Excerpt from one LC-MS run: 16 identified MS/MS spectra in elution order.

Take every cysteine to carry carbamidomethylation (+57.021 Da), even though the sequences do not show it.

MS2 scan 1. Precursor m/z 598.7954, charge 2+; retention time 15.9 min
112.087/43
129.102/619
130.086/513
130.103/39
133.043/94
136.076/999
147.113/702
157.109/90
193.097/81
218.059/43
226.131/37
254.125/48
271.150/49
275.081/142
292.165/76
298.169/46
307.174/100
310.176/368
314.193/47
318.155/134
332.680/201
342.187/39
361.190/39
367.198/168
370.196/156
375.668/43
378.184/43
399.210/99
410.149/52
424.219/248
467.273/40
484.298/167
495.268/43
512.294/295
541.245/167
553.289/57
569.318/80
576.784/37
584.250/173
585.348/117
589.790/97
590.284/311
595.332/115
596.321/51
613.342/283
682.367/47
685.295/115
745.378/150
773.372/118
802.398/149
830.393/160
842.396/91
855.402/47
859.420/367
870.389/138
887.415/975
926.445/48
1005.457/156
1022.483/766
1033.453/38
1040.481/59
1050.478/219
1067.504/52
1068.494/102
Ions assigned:
  112.087 imm(R-NH3)
  129.102 y1-H2O
  130.086 y1-NH3
  133.043 imm(C(cam))
  136.076 imm(Y)
  147.113 y1
  218.059 int(CG)
  254.125 b2-NH3
  271.150 b2
  275.081 int(CGG)
  292.165 y2-H2O
  298.169 b6-H2O++
  307.174 b6++
  310.176 y2
  314.193 a3
  342.187 b3
  367.198 y3
  378.184 b7-H2O++
  399.210 b4
  424.219 y4
  484.298 a5
  495.268 b5-NH3
  512.294 b5
  584.250 y5
  585.348 a6
  589.790 prec-H2O++
  590.284 prec-NH3++
  595.332 b6-H2O
  596.321 b6-NH3
  613.342 b6
  685.295 y6
  745.378 a7
  773.372 b7
  802.398 a8
  830.393 b8
  855.402 y8
  859.420 a9
  870.389 b9-NH3
  887.415 b9
  926.445 y9
  1022.483 a10
  1033.453 b10-NH3
  1040.481 y10
  1050.478 b10
Best candidate: RNAGLTCGGYK
ID confidence: secure
Elemental formula: C49H81N17O16S; Bond coverage: 10 of 10

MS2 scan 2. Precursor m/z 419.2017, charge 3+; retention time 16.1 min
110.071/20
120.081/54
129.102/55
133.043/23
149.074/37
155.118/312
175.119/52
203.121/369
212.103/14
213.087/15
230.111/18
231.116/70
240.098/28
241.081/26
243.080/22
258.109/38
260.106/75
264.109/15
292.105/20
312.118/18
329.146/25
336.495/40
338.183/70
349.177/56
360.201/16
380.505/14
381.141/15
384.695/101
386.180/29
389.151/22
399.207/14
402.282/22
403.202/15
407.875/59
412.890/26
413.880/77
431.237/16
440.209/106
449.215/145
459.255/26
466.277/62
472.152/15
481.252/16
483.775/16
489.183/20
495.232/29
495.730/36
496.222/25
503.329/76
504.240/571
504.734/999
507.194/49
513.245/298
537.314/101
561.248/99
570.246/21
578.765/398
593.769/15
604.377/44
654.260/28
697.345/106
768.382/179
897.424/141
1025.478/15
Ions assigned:
  133.043 imm(C(cam))
  175.119 y1
  203.121 a2
  231.116 b2
  240.098 int(QE-H2O)
  258.109 int(QE)
  260.106 int(MQ)
  329.146 int(QEA)
  338.183 y2
  349.177 y5++
  384.695 y6++
  386.180 y9+++
  389.151 int(MQE)
  440.209 y7-H2O++
  449.215 y7++
  466.277 y3
  504.240 y8-H2O++
  504.734 y8-NH3++
  513.245 y8++
  537.314 y4
  578.765 y9++
  697.345 y5
  768.382 y6
  897.424 y7
  1025.478 y8
Best candidate: VMQEACAKYR
ID confidence: secure
Elemental formula: C52H86N16O16S2; Bond coverage: 9 of 9

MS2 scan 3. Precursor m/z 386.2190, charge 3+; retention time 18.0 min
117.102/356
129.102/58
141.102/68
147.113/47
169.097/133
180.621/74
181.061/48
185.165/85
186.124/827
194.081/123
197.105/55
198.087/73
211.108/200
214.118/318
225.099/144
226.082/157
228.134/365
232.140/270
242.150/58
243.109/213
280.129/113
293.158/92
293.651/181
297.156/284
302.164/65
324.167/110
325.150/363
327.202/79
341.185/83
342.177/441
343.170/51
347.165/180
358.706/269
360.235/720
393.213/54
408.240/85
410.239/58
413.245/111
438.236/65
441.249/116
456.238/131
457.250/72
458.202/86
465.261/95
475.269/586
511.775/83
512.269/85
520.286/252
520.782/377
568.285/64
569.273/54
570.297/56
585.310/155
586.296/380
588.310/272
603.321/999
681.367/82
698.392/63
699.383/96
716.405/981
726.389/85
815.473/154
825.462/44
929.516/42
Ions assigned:
  129.102 y1-H2O
  147.113 y1
  180.621 y3++
  186.124 int(NV-CO)
  211.108 b2-NH3
  214.118 int(NV)
  228.134 b2
  242.150 int(LQ)
  243.109 int(QN)
  293.158 y5-H2O++
  293.651 y5-NH3++
  302.164 y5++
  324.167 b3-H2O
  325.150 b3-NH3
  327.202 int(NVL)
  342.177 b3
  358.706 y6++
  360.235 y3
  408.240 y7++
  441.249 b4
  457.250 y4-H2O
  465.261 y8++
  520.286 y9-H2O++
  520.782 y9-NH3++
  585.310 y5-H2O
  586.296 y5-NH3
  603.321 y5
  698.392 y6-H2O
  699.383 y6-NH3
  716.405 y6
  815.473 y7
  929.516 y8
Best candidate: VQNVLQDGRK
ID confidence: secure
Elemental formula: C48H85N17O16; Bond coverage: 6 of 9

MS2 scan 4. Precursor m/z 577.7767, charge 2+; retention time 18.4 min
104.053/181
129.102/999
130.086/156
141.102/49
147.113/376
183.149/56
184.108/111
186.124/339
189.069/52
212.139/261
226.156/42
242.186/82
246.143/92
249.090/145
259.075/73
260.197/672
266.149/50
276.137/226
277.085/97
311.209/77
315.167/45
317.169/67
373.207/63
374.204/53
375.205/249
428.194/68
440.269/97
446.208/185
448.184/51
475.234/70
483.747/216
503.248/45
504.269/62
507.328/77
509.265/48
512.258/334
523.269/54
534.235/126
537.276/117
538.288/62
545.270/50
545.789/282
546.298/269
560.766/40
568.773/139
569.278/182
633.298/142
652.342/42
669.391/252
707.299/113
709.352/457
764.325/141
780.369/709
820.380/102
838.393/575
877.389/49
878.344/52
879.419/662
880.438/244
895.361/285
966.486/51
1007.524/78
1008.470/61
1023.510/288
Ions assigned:
  104.053 imm(M)
  129.102 y1-H2O
  130.086 y1-NH3
  147.113 y1
  189.069 b2
  242.186 y2-H2O
  260.197 y2
  315.167 int(GKE)
  428.194 b4-H2O
  446.208 b4
  448.184 b8++
  475.234 y8-NH3++
  483.747 y8++
  503.248 y9-H2O++
  512.258 y9++
  538.288 y4
  568.773 prec-H2O++
  569.278 prec-H2O++ 13C
  709.352 y6
  820.380 y7-H2O
  838.393 y7
  895.361 b8
  966.486 y8
  1023.510 y9
Best candidate: MGKEGNYDLK
ID confidence: secure
Elemental formula: C49H79N13O17S; Bond coverage: 7 of 9

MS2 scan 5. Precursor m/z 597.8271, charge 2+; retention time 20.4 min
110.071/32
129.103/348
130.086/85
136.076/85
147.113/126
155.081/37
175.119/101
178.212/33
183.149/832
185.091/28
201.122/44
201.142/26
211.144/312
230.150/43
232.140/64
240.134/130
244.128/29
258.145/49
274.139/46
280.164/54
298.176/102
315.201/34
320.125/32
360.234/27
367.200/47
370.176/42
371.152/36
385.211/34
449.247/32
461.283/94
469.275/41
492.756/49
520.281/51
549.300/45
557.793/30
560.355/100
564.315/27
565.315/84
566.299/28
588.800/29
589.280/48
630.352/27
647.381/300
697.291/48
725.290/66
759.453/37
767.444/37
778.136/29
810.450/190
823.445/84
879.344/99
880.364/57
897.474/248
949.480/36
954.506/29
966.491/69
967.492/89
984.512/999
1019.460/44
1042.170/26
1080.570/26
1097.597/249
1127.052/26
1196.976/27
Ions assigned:
  136.076 imm(Y)
  175.119 y1
  183.149 a2
  201.122 int(LS)
  211.144 b2
  230.150 int(TK)
  232.140 y2
  280.164 b3-H2O
  298.176 b3
  360.234 y3
  367.200 b4-H2O
  385.211 b4
  449.247 y8++
  461.283 y4
  492.756 y9++
  549.300 y10++
  560.355 y5
  630.352 y6-NH3
  647.381 y6
  810.450 y7
  897.474 y8
  966.491 y9-H2O
  967.492 y9-NH3
  984.512 y9
  1080.570 y10-NH3
  1097.597 y10
Best candidate: PLSSYSVTKGR
ID confidence: secure
Elemental formula: C52H87N15O17; Bond coverage: 10 of 10

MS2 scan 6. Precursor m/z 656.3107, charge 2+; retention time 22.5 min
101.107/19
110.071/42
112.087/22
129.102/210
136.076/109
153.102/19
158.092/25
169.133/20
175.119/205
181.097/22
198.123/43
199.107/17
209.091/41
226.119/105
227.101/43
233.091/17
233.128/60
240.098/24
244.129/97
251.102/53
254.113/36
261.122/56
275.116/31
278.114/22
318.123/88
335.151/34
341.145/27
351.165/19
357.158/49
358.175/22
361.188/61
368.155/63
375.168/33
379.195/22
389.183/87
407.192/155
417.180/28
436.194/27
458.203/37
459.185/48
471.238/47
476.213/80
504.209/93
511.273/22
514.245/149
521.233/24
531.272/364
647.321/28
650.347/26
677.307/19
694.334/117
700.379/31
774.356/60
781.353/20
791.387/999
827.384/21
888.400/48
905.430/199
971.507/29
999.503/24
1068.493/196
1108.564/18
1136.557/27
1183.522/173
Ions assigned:
  101.107 a1
  112.087 imm(R-NH3)
  136.076 imm(Y)
  158.092 y1-NH3
  175.119 y1
  226.119 b2-H2O
  227.101 b2-NH3
  233.128 int(PY-CO)
  244.129 b2
  261.122 int(PY)
  278.114 int(YN)
  318.123 y2-NH3
  335.151 y2
  357.158 int(PVC)
  358.175 int(PYP)
  375.168 int(YNP)
  379.195 a3
  389.183 b3-H2O
  407.192 b3
  504.209 b4-NH3
  514.245 y4-NH3
  521.233 b4
  531.272 y4
  677.307 y5-NH3
  694.334 y5
  774.356 y6-NH3
  781.353 b6
  791.387 y6
  888.400 y7-NH3
  905.430 y7
  1068.493 y8
  1183.522 y9
Best candidate: KDYNPYPVCR
ID confidence: secure
Elemental formula: C58H86N16O17S; Bond coverage: 8 of 9

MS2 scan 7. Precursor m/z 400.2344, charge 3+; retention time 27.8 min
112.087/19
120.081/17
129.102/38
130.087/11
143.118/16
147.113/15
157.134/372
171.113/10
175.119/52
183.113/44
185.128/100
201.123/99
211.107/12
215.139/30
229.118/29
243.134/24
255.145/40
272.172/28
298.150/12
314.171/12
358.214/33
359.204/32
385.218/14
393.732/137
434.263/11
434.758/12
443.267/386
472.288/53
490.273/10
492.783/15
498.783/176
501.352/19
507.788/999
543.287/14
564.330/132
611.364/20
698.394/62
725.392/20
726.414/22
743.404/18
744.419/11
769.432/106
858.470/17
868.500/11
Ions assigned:
  112.087 imm(R-NH3)
  143.118 int(VA-CO)
  157.134 a2
  171.113 int(VA)
  175.119 y1
  183.113 int(LS-H2O)
  185.128 b2
  201.123 int(LS)
  211.107 int(EV-H2O)
  215.139 int(LE-CO)
  229.118 int(EV)
  243.134 int(LE)
  255.145 y2-NH3
  272.172 y2
  314.171 b3
  358.214 y6++
  359.204 y3
  385.218 y7-NH3++
  393.732 y7++
  434.263 y8-H2O++
  434.758 y8-NH3++
  443.267 y8++
  472.288 y4
  498.783 y9-H2O++
  507.788 y9++
  564.330 y10++
  611.364 y5-NH3
  698.394 y6-NH3
  769.432 y7-NH3
  868.500 y8-NH3
Best candidate: ALEVASRLSPR
ID confidence: secure
Elemental formula: C51H91N17O16; Bond coverage: 9 of 10

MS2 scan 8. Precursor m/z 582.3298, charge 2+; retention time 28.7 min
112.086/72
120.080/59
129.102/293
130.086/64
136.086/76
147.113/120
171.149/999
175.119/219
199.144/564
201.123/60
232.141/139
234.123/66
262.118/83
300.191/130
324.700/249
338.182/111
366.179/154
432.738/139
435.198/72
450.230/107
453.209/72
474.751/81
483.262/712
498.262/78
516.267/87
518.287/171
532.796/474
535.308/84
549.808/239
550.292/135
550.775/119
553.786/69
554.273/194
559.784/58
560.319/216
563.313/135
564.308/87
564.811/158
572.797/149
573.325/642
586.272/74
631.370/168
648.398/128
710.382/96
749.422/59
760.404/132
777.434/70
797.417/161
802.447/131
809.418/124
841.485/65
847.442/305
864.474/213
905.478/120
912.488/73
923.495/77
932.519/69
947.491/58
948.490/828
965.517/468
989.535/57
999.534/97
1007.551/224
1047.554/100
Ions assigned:
  112.086 imm(R-NH3)
  120.080 imm(F)
  171.149 a2
  175.119 y1
  199.144 b2
  201.123 int(VT)
  232.141 y2
  300.191 b3
  324.700 y5++
  432.738 y7++
  474.751 y8-NH3++
  483.262 y8++
  516.267 b5
  518.287 y4-NH3
  532.796 y9++
  535.308 y4
  573.325 prec-H2O++
  631.370 y5-NH3
  648.398 y5
  760.404 y6-NH3
  777.434 y6
  847.442 y7-NH3
  864.474 y7
  932.519 b8
  948.490 y8-NH3
  965.517 y8
  989.535 b9
  1047.554 y9-NH3
Best candidate: VVTSEIFRGR
ID confidence: secure
Elemental formula: C51H86N16O15; Bond coverage: 8 of 9

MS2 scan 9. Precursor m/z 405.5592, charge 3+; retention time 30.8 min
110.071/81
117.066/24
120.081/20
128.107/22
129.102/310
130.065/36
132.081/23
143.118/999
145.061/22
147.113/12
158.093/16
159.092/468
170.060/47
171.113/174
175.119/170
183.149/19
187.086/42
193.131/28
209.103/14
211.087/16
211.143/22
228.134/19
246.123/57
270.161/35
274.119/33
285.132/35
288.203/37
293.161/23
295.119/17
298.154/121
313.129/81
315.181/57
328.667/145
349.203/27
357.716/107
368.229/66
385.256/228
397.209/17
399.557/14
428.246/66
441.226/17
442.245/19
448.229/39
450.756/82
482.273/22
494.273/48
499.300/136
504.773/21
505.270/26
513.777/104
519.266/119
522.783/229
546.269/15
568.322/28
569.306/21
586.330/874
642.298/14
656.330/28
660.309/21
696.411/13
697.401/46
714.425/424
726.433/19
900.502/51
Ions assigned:
  117.066 int(GS-CO)
  143.118 a2
  145.061 int(GS)
  158.093 y1-NH3
  159.092 imm(W)
  171.113 b2
  175.119 y1
  183.149 int(PL-CO)
  193.131 y3++
  211.143 int(PL)
  228.134 b3
  246.123 int(SW-CO)
  274.119 int(SW)
  288.203 y2
  315.181 int(WK)
  349.203 y6-NH3++
  357.716 y6++
  368.229 y3-NH3
  385.256 y3
  399.557 prec-H2O+++
  442.245 y7-NH3++
  450.756 y7++
  482.273 y4-NH3
  494.273 y8++
  499.300 y4
  513.777 y9-H2O++
  522.783 y9++
  568.322 y5-H2O
  569.306 y5-NH3
  586.330 y5
  696.411 y6-H2O
  697.401 y6-NH3
  714.425 y6
  900.502 y7
Best candidate: GLGSWKSNPLR
ID confidence: secure
Elemental formula: C54H87N17O15; Bond coverage: 9 of 10

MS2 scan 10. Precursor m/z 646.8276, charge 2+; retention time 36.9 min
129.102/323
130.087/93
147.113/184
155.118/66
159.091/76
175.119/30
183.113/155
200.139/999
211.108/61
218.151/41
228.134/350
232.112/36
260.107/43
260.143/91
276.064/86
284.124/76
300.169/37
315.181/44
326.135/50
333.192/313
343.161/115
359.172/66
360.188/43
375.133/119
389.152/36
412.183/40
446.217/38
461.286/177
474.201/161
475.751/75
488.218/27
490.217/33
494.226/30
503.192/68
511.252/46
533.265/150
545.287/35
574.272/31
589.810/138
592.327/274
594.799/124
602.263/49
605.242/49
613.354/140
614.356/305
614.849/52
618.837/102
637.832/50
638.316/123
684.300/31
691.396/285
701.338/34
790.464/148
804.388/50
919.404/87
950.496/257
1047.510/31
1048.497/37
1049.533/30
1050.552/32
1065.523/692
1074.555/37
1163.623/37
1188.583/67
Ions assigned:
  129.102 y1-H2O
  130.087 y1-NH3
  147.113 y1
  159.091 imm(W)
  200.139 a2
  211.108 b2-NH3
  228.134 b2
  232.112 int(CV-CO)
  260.107 int(CV)
  260.143 int(MK)
  276.064 int(DC)
  315.181 y2-H2O
  326.135 b3-NH3
  333.192 y2
  343.161 b3
  359.172 int(CVV)
  375.133 int(DCV)
  461.286 y3
  474.201 int(DCVV)
  475.751 y7++
  488.218 int(LDCV)
  490.217 int(CVVM)
  503.192 b4
  533.265 y8++
  545.287 int(VMKW)
  589.810 y9++
  592.327 y4
  602.263 b5
  638.316 prec-NH3++
  684.300 b6-NH3
  691.396 y5
  790.464 y6
  950.496 y7
  1047.510 y8-H2O
  1048.497 y8-NH3
  1065.523 y8
Best candidate: NLDCVVMKWK
ID confidence: secure
Elemental formula: C57H93N15O15S2; Bond coverage: 9 of 9

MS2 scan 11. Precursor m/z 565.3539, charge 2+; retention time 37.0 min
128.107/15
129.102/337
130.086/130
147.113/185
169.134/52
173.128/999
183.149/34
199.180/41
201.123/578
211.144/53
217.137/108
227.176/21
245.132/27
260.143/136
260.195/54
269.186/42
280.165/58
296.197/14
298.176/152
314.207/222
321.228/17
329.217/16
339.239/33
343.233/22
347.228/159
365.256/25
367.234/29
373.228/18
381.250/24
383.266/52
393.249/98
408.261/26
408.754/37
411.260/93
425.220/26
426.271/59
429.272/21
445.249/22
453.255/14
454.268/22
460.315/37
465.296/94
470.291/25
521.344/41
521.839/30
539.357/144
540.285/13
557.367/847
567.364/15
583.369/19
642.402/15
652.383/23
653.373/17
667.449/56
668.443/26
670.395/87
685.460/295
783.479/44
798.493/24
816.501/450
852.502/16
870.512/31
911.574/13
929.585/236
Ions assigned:
  129.102 y1-H2O
  130.086 y1-NH3
  147.113 y1
  173.128 a2
  183.149 int(PL-CO)
  199.180 int(LI-CO)
  201.123 b2
  211.144 int(PL)
  217.137 int(IM-CO)
  227.176 int(LI)
  245.132 int(IM)
  260.143 int(MK)
  260.195 y2
  280.165 int(PLS-H2O)
  296.197 b3-H2O
  298.176 int(PLS)
  314.207 b3
  329.217 y3-H2O
  339.239 int(KPL)
  343.233 y6++
  347.228 y3
  373.228 int(IMK)
  408.754 y7++
  411.260 int(PLSI)
  426.271 int(KPLS)
  445.249 b4
  460.315 y4
  465.296 y8++
  521.839 y9++
  539.357 y5-H2O
  557.367 y5
  642.402 a6
  652.383 b6-H2O
  653.373 b6-NH3
  667.449 y6-H2O
  670.395 b6
  685.460 y6
  783.479 b7
  798.493 y7-H2O
  816.501 y7
  852.502 b8-H2O
  870.512 b8
  911.574 y8-H2O
  929.585 y8
Best candidate: SLIMKPLSIK
ID confidence: secure
Elemental formula: C52H96N12O13S; Bond coverage: 9 of 9

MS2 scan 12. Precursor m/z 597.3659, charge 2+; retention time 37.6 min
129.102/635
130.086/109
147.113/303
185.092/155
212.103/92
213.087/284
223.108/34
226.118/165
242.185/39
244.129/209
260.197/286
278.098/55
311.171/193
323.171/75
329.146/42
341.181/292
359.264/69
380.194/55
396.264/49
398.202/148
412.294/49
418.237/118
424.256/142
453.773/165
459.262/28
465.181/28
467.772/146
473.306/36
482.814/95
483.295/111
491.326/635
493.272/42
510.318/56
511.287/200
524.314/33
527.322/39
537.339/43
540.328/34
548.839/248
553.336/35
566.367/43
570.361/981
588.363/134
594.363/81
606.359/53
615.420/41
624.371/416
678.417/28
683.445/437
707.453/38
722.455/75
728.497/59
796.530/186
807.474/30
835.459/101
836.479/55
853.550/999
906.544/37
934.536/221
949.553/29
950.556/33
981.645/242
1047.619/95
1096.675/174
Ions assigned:
  129.102 y1-H2O
  130.086 y1-NH3
  147.113 y1
  185.092 a2
  212.103 int(PN)
  213.087 b2
  242.185 y2-H2O
  244.129 int(DK)
  260.197 y2
  311.171 int(PNV)
  323.171 b3-H2O
  341.181 b3
  359.264 y3
  380.194 b4-H2O
  398.202 b4
  412.294 int(KGLL)
  418.237 b8++
  424.256 int(LPNV)
  459.262 b9-NH3++
  467.772 b9++
  473.306 y4
  482.814 y9-NH3++
  483.295 a5
  491.326 y9++
  493.272 b5-H2O
  511.287 b5
  524.314 b10++
  540.328 y10-NH3++
  548.839 y10++
  553.336 y5-NH3
  570.361 y5
  588.363 prec-H2O++
  606.359 b6-H2O
  624.371 b6
  683.445 y6
  796.530 y7
  807.474 a8
  835.459 b8
  853.550 y8
  906.544 a9
  934.536 b9
  981.645 y9
  1047.619 b10
  1096.675 y10
Best candidate: PDKGLLPNVLK
ID confidence: secure
Elemental formula: C55H96N14O15; Bond coverage: 10 of 10

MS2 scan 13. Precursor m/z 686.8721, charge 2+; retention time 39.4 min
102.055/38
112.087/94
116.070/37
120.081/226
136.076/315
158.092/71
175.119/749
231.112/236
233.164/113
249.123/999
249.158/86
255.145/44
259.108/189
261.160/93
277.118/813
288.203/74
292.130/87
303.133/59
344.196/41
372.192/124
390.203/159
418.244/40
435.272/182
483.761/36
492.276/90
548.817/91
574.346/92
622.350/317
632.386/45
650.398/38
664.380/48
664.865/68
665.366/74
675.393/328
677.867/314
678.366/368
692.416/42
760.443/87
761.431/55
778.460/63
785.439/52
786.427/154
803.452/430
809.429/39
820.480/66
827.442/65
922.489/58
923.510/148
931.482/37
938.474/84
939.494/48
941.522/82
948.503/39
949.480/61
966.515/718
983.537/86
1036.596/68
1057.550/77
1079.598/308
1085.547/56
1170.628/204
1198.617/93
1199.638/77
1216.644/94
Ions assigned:
  102.055 a1
  112.087 imm(R-NH3)
  120.081 imm(F)
  136.076 imm(Y)
  158.092 y1-NH3
  175.119 y1
  233.164 int(FL-CO)
  249.123 a2
  259.108 b2-H2O
  261.160 int(FL)
  277.118 b2
  288.203 y2
  292.130 int(YQ)
  372.192 b3-H2O
  390.203 b3
  418.244 y3-NH3
  435.272 y3
  483.761 y7-NH3++
  492.276 y7++
  548.817 y8++
  574.346 y4-NH3
  622.350 y9++
  675.393 y5-NH3
  677.867 prec-H2O++
  678.366 prec-NH3++
  692.416 y5
  803.452 y6-NH3
  820.480 y6
  938.474 b7
  966.515 y7-NH3
  983.537 y7
  1057.550 a8
  1079.598 y8-NH3
  1085.547 b8
  1170.628 a9
  1198.617 b9
Best candidate: EFLYQTRFLR
ID confidence: secure
Elemental formula: C65H97N17O16; Bond coverage: 8 of 9

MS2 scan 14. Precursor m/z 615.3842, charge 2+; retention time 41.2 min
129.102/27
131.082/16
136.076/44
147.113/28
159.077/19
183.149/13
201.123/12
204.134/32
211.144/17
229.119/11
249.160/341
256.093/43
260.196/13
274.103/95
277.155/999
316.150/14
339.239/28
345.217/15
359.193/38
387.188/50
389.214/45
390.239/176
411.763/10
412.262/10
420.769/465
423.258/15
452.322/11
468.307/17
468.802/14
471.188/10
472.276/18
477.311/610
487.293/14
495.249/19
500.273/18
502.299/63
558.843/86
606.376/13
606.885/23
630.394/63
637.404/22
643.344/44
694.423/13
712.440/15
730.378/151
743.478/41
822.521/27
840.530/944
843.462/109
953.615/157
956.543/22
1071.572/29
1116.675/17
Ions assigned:
  129.102 y1-H2O
  136.076 imm(Y)
  147.113 y1
  183.149 int(LP-CO)
  204.134 y2
  211.144 int(LP)
  249.160 a2
  277.155 b2
  339.239 int(PLK)
  389.214 y4
  390.239 b3
  420.769 y8++
  452.322 int(LPLK)
  468.802 y9-NH3++
  477.311 y9++
  487.293 b4
  502.299 y5
  558.843 y10++
  606.376 prec-H2O++
  630.394 y6
  637.404 int(PLKLGQ)
  743.478 y7
  840.530 y8
  953.615 y9
  1116.675 y10
Best candidate: LYLPLKLGQGK
ID confidence: secure
Elemental formula: C59H100N14O14; Bond coverage: 9 of 10

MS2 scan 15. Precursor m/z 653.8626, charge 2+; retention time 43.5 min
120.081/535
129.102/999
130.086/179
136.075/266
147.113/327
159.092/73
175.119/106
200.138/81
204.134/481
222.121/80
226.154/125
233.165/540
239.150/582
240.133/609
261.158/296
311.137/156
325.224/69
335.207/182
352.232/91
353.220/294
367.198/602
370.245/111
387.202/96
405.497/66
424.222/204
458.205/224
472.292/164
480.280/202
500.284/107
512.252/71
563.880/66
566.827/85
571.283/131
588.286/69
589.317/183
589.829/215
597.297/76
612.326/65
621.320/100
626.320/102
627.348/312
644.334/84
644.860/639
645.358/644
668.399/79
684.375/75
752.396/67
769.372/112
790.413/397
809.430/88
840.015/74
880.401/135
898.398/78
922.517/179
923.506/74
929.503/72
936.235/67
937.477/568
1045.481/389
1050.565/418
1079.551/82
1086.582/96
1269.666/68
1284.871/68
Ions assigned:
  120.081 imm(F)
  129.102 y1-H2O
  130.086 y1-NH3
  136.075 imm(Y)
  147.113 y1
  204.134 y2
  233.165 int(IF-CO)
  239.150 b2-H2O
  240.133 b2-NH3
  261.158 int(IF)
  311.137 int(FY)
  352.232 b3-H2O
  353.220 b3-NH3
  367.198 y3
  370.245 b3
  387.202 y6-NH3++
  424.222 int(IFY)
  458.205 int(FYF)
  480.280 y4
  500.284 b4-NH3
  589.829 y9++
  627.348 y5
  644.860 prec-H2O++
  645.358 prec-NH3++
  790.413 y6
  809.430 b6-H2O
  922.517 b7-H2O
  923.506 b7-NH3
  937.477 y7
  1050.565 y8
  1086.582 b8-NH3
Best candidate: QKIFYFLYGK
ID confidence: secure
Elemental formula: C67H95N13O14; Bond coverage: 9 of 9

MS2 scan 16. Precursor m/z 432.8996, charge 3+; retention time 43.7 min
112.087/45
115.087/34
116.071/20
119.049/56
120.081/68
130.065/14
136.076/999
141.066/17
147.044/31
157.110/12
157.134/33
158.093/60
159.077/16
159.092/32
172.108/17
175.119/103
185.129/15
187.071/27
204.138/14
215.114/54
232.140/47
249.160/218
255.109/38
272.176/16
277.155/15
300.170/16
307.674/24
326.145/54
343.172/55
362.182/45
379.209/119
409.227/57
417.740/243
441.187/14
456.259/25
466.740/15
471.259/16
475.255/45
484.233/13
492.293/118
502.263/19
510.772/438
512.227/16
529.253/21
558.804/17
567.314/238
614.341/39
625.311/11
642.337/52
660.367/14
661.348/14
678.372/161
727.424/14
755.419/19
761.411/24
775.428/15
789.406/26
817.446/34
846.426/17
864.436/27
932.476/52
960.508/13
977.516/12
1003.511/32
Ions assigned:
  112.087 imm(R-NH3)
  120.081 imm(F)
  136.076 imm(Y)
  157.110 y1-H2O
  157.134 int(LA-CO)
  158.093 y1-NH3
  159.077 int(AD-CO)
  159.092 imm(W)
  175.119 y1
  185.129 int(LA)
  187.071 int(AD)
  215.114 y2-NH3
  232.140 y2
  249.160 a2
  272.176 int(WL-CO)
  277.155 b2
  300.170 int(WL)
  343.172 int(ADR)
  362.182 y3-NH3
  379.209 y3
  409.227 y6-NH3++
  417.740 y6++
  456.259 int(LADR)
  466.740 y7-NH3++
  475.255 y7++
  492.293 y4
  502.263 y8-NH3++
  510.772 y8++
  529.253 int(ADRW)
  558.804 y9-NH3++
  567.314 y9++
  661.348 y5-NH3
  678.372 y5
  817.446 y6-NH3
  932.476 y7-NH3
  1003.511 y8-NH3
Best candidate: YLADRWLFGR
ID confidence: secure
Elemental formula: C62H89N17O14; Bond coverage: 9 of 9

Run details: The data were collected using HCD fragmentation. These are synthetic peptides, not a digest.